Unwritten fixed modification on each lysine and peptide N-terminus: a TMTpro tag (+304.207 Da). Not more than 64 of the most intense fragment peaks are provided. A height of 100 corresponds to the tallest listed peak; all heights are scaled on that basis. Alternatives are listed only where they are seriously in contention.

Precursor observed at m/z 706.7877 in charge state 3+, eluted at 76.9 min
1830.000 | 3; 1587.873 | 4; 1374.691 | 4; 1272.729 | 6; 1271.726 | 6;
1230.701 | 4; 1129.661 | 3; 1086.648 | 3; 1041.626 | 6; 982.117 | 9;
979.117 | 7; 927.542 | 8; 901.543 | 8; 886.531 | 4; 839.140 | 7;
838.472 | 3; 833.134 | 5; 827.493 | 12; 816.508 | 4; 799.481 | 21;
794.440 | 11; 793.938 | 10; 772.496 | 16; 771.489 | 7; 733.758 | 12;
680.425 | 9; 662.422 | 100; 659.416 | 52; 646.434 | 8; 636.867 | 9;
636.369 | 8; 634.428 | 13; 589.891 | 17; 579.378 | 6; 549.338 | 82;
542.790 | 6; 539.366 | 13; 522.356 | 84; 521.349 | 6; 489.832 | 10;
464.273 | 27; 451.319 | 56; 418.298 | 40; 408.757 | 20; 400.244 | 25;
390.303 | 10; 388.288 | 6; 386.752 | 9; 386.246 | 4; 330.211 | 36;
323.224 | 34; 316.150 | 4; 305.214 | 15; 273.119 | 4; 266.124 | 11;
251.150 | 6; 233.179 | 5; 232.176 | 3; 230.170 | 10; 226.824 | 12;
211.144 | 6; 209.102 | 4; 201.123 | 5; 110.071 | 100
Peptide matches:
1) KQLVTIFTQK, probability 0.99
Modifications: only the fixed ones
Calculated mass: 2117.3394 Da
Error: +0.9 ppm
Bond coverage: 7 of 9
Protein: General secretory pathway protein K (Bd1587, Q6MMN9)
Residues: 140-149
Residues the ladder does not order: K1-L3
Assigned peaks: 451.319 y1 +K, 579.378 y2 +Q, 680.425 y3 +T, 827.493 y4 +F, 1041.626 y6 +TI, 489.832 b3++ +KQL, 539.366 b4++ +V, 589.891 b5++ +T, 646.434 b6++ +I, 305.214 cleaved tag

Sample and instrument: Sample organism: Bdellovibrio bacteriovorus HD100. Recorded for this sample: strain: HD100 and K-12 MG1655; material: cell pellet; genotype: wild type; medium: Ca/HEPES buffer. The peptides come from proteins digested with trypsin. Spectra from Orbitrap Fusion Lumos.